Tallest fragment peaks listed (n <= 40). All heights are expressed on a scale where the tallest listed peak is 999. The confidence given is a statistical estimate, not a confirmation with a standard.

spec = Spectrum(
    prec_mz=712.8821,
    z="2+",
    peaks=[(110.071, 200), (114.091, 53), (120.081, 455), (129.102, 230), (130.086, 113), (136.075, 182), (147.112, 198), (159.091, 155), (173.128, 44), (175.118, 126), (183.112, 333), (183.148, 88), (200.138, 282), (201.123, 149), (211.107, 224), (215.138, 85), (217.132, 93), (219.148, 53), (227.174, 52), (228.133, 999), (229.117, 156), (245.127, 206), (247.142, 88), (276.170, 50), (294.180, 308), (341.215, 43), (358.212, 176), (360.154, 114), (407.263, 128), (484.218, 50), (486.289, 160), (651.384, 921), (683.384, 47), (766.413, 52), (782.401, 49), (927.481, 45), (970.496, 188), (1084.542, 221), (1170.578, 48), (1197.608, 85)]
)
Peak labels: 228.133: b2+ | 651.384: y5+ | 120.081: F immonium | 294.180: y2+ | 200.138: a2+ | 129.102: y1-H2O+ | 211.107: b2-NH3+ | 1084.542: y9+ | 245.127: internal PF | 147.112: y1+ | 970.496: y8+ | 358.212: internal PFI | 407.263: y3+ | 360.154: internal FDP | 130.086: y1-NH3+ | 217.132: internal PF-CO | 766.413: y6+ | 276.170: y2-H2O+ | 341.215: b3+
Sequence: LNLNGFDPFIFK (0.99)
Chemical formula: C70H101N15O17
Share of listed intensity explained: 69%
Backbone bonds with an ion: 8 of 11
Neutral mass: 1423.750 Da
Stretches of unproven order: L1-N2, G5-F6, P8-F9

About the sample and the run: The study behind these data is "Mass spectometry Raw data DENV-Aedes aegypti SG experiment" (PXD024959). Species in the dataset: Aedes aegypti and Dengue virus. Digestion: trypsin.